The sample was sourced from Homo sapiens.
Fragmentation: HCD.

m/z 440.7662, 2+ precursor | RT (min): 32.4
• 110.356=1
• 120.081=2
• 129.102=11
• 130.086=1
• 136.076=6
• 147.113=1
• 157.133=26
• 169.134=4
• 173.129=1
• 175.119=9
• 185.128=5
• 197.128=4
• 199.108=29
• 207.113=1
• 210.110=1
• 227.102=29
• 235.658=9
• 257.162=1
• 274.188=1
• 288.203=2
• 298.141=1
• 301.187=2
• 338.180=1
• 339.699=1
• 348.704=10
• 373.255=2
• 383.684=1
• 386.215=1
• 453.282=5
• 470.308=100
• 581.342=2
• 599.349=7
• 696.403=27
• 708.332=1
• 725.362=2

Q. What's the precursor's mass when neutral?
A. Evaluating 2 × (m/z − 1.00728) gives 879.518 Da.

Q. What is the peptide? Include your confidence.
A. {"AIPEPVVR": "secure"}

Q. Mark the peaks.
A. y1 +R = 175.12, y2 +V = 274.19, y3 +V = 373.26, y4 +P = 470.31, y4^2 = 235.66, y5 +E = 599.35, y6 +P = 696.40, y6^2 = 348.70, b2 +AI = 185.13, y2-17 = 257.16, y4-17 = 453.28, y5-18 = 581.34, y6-18^2 = 339.70, a2 = 157.13, internal PV-28 = 169.13, internal PV = 197.13, internal PE-28 = 199.11, internal PE = 227.10

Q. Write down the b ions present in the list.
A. b2.

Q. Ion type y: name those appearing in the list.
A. y1, y2, y3, y4, y5 and y6.

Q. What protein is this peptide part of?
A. E3 ubiquitin-protein ligase Jade-2 (JADE2, Q9NQC1), residues 97 to 104.

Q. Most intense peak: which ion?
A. Ion y4 is the peak at m/z 470.308: the last 4 residues (PVVR), charge 1+.